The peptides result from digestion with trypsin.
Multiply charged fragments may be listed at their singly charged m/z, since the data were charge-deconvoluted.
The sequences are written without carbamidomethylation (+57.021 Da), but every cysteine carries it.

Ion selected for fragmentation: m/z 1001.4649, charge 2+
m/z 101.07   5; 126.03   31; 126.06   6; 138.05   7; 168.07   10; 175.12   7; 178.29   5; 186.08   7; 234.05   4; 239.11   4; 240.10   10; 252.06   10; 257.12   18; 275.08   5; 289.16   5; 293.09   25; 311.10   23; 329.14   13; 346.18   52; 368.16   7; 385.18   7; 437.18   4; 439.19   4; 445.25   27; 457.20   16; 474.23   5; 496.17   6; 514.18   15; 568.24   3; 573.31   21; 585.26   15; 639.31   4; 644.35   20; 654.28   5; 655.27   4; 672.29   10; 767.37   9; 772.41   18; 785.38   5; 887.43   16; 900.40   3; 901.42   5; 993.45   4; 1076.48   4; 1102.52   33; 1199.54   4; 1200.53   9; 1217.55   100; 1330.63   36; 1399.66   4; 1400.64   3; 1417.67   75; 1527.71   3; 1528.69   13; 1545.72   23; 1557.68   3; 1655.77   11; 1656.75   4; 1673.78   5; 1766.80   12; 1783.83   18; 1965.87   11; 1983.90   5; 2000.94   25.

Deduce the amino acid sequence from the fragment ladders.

From precursor m/z 1001.4649 and charge 2+, the neutral mass comes to 2000.915 Da.

The y series is read from the C-terminus and starts from water plus a proton (19.018):
y1 175.12: +156.10 = R
y2 289.16: +114.04 = N
y3 346.18: +57.02 = G
y4 445.25: +99.07 = V
y5 573.31: +128.06 = Q
y6 644.35: +71.04 = A
y7 772.41: +128.06 = Q
y8 887.43: +115.02 = D
y10 1102.52: +215.09 = maybe N + T, or Q + S; order not shown
y11 1217.55: +115.03 = D
y12 1330.63: +113.08 = L/I
y13 1417.67: +87.04 = S
y14 1545.72: +128.05 = Q
y15 1673.78: +128.06 = Q
Last y ion to whole peptide (MH+): 328.14 = residues not identified by this step

We read the b series from the N-terminus, starting from a proton (1.007):
b(n) 329.14: +328.13 = residues not identified by this step
b(n) 457.20: +128.06 = Q
b(n) 585.26: +128.06 = Q
b(n) 672.29: +87.03 = S
b(n) 785.38: +113.09 = L/I
b(n) 900.40: +115.02 = D
b(n) 1557.68: +657.28 = residues not identified by this step
b(n) 1656.75: +99.07 = V
(MH+ - H2O) less the final b ion: 327.16 = residues not identified by this step

What the steps support is [328.13]QQSLD[215.09]DQAQVGNR; they leave the rest open. L is written for L/I.

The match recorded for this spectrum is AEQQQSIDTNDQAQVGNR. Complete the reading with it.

328.13: AEQ, 328.138 by calculation
215.09: TN, 215.091 by calculation
Whole peptide: calculated 2000.915 Da, measured 2000.915.

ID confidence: 0.99
Explained peaks:
| m/z | ion |
|---|---|
| 175.12 | y1 |
| 289.16 | y2 |
| 346.18 | y3 |
| 445.25 | y4 |
| 573.31 | y5 |
| 644.35 | y6 |
| 772.41 | y7 |
| 887.43 | y8 |
| 1102.52 | y10 |
| 1217.55 | y11 |
| 1330.63 | y12 |
| 1417.67 | y13 |
| 1545.72 | y14 |
| 1673.78 | y15 |
| 901.42 | y16++ |
| 329.14 | b3 |
| 457.20 | b4 |
| 585.26 | b5 |
| 672.29 | b6 |
| 785.38 | b7 |
| 900.40 | b8 |
| 1557.68 | b14 |
| 1656.75 | b15 |
| 1199.54 | y11-H2O |
| 1200.53 | y11-NH3 |
| 1399.66 | y13-H2O |
| 1400.64 | y13-NH3 |
| 1527.71 | y14-H2O |
| 1528.69 | y14-NH3 |
| 1655.77 | y15-H2O |
| 1783.83 | y16-H2O |
| 439.19 | b4-H2O |
| 568.24 | b5-NH3 |
| 654.28 | b6-H2O |
| 655.27 | b6-NH3 |
| 767.37 | b7-H2O |
| 257.12 | internal-QQ |
| 385.18 | internal-QQQ |
| 101.07 | imm. Q |